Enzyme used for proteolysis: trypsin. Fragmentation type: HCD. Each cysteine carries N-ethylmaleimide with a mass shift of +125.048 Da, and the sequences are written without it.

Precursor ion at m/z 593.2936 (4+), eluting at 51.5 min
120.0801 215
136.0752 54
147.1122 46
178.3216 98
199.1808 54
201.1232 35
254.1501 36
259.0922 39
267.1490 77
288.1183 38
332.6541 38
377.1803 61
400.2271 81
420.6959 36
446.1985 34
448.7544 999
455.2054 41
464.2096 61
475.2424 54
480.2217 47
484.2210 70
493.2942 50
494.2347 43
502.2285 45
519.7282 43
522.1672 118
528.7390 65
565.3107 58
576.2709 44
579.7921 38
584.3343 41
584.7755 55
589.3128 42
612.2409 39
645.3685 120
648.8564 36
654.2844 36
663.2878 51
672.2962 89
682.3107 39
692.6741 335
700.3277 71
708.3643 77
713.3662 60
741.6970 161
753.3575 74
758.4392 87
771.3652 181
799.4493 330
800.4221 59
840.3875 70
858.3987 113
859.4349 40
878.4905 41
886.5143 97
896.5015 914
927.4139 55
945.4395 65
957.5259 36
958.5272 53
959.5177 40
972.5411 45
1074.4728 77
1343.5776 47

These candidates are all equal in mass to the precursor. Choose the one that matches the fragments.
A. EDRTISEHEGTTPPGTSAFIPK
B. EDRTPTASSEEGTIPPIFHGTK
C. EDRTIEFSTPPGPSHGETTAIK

B fits best. b and y ions with a match: 2 for A, 15 for B and 2 for C.

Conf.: high
Peak labels:
y1	147.1122
y5	589.3128
y7	799.4493
y7^2	400.2271
y8	896.5015
y8^2	448.7544
y11^2	584.3343
y12^2	648.8564
y13^2	713.3662
b4	502.2285
b6	700.3277
b7	771.3652
b8	858.3987
b9	945.4395
b10	1074.4728
y8-H2O	878.4905
b4-H2O	484.2210
b6-H2O	682.3107
b7-H2O	753.3575
b7-H2O^2	377.1803
b8-H2O	840.3875
b8-H2O^2	420.6959
b9-H2O	927.4139
b9-H2O^2	464.2096
b10-H2O^2	528.7390
b13-H2O	1343.5776
b13-H2O^2	672.2962
internal-EE	259.0922
internal-EGT	288.1183
imm F	120.0801